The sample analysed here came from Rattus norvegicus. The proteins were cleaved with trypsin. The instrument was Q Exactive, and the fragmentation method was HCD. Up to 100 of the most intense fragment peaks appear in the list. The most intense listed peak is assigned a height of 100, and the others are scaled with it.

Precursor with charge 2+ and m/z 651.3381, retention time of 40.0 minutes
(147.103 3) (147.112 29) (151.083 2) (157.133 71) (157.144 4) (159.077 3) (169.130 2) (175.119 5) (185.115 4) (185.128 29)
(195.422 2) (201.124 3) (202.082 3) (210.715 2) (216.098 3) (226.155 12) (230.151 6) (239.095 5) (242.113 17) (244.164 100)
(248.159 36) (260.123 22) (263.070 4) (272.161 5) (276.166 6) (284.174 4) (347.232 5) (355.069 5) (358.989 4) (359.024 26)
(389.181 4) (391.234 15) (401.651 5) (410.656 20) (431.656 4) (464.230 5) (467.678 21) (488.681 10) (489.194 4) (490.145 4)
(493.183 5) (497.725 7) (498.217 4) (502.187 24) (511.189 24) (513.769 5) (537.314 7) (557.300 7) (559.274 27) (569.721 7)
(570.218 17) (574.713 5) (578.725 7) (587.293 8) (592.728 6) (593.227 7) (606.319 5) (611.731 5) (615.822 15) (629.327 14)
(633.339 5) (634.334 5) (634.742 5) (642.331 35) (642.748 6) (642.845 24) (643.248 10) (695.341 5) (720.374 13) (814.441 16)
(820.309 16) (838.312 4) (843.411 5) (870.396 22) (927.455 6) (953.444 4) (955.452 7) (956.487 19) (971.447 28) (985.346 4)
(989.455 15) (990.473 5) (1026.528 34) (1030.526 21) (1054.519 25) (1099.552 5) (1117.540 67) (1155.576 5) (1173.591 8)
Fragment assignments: 147.112 (y1); 248.159 (y2); 347.232 (y3); 1030.526 (y9); 1117.540 (y10); 559.274 (y10++); 615.822 (y11++); 185.128 (b2); 272.161 (b3); 695.341 (b7); 955.452 (b9); 1054.519 (b10); 1155.576 (b11); 230.151 (y2-H2O); 1099.552 (y10-H2O); 157.133 (a2); 244.164 (a3); 927.455 (a9); 1026.528 (a10); 642.331 (precursor-H2O++); 201.124 (internal-LS); 226.155 (internal-KP)
Proposed sequence: ALSSEGKPYVTK plus a sodium ion in place of a proton (+21.982 Da), site not determined (confidence 90%)